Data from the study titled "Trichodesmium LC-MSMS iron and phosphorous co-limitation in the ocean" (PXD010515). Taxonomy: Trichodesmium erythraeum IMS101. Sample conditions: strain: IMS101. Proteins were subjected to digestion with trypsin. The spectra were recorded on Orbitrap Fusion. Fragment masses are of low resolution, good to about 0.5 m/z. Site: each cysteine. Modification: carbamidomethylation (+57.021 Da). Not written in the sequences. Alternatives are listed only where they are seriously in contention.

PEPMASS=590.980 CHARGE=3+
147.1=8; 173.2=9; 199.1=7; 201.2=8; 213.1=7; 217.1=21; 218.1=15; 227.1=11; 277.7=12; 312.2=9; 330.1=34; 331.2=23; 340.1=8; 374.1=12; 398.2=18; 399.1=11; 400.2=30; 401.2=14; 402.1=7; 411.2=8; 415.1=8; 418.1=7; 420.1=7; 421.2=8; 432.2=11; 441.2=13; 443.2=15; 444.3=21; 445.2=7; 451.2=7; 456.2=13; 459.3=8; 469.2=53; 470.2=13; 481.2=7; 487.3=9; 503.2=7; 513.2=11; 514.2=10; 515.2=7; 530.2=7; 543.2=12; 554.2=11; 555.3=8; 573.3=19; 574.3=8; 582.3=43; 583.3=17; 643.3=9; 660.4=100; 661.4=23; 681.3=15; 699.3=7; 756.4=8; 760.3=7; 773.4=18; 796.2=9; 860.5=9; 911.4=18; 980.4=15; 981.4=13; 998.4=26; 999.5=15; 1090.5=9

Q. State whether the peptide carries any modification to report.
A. Nope.

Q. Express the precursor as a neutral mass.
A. 1769.918 Da, i.e. (m/z − 1.00728) × 3.

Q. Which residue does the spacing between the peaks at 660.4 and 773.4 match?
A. Gap of 113.0 observed, consistent with residue mass 113.1 for leucine or isoleucine (L/I).

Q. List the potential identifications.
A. PYHAIVDDSISEILAK - 0.99

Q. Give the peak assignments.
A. 147.1 [y1], 218.1 [y2], 331.2 [y3], 444.3 [y4], 573.3 [y5], 660.4 [y6], 773.4 [y7], 860.5 [y8], 1090.5 [y10], 398.2 [b3], 469.2 [b4], 582.3 [b5], 681.3 [b6], 796.2 [b7], 911.4 [b8], 456.2 [b8++], 998.4 [b9], 201.2 [y2-NH3], 451.2 [b4-H2O], 980.4 [b9-H2O], 441.2 [a4], 554.2 [a5], 445.2 [y4 13C], 470.2 [b4 13C], 574.3 [y5 13C], 583.3 [b5 13C], 661.4 [y6 13C], 999.5 [b9 13C]

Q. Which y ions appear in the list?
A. y1, y2, y3, y4, y5, y6, y7, y8 and y10.

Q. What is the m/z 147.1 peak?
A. That's y1 at m/z 147.1, in other words the last residue (K), charge 1+.

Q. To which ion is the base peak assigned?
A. The signal at m/z 660.4 is annotated y6: the last 6 residues (SEILAK), charge 1+.